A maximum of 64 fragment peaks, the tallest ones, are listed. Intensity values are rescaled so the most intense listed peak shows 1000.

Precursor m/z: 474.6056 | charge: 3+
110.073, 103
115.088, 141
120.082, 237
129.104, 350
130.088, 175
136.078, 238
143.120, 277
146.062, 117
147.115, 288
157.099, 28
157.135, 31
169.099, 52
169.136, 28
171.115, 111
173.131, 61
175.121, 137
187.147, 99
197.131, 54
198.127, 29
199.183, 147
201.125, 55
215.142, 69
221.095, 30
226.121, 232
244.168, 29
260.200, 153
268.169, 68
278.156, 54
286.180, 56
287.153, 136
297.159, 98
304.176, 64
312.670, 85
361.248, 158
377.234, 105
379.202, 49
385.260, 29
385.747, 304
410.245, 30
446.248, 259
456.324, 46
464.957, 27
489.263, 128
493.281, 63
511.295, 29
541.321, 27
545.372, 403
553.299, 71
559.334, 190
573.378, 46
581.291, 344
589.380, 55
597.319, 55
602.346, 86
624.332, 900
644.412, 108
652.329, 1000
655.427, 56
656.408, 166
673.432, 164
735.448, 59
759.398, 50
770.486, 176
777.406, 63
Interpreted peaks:
147.12,y1 +K
260.20,y2 +L
361.25,y3 +T
545.37,y5 +AL
673.43,y6 +Q
770.49,y7 +P
385.75,y7²⁺
581.29,b5
652.33,b6 +A
129.10,y1-H2O
130.09,y1-NH3
456.32,y4-H2O
655.43,y6-H2O
656.41,y6-NH3
377.23,y7-NH3²⁺
287.15,b2-NH3
553.30,a5
624.33,a6
169.10,int AP
187.15,int LT-CO
197.13,int LT-H2O
198.13,int PQ-CO
215.14,int LT
221.10,int YG
226.12,int PQ
268.17,int ALT-H2O
286.18,int ALT
297.16,int APQ
410.25,int PQAL
511.30,int PQALT
120.08,imm F
136.08,imm Y
Shortlist:
- FRYGGAPQALTLK, 0.99
Modifications: none
Matched intensity: 70%
Protein: AP-2 complex subunit alpha-1 (AP2A1, O95782)
Residues: 844-856
Observed mass: 1420.795 Da

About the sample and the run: Organism: Homo sapiens. Cleaved with trypsin. Spectra were acquired by HCD fragmentation.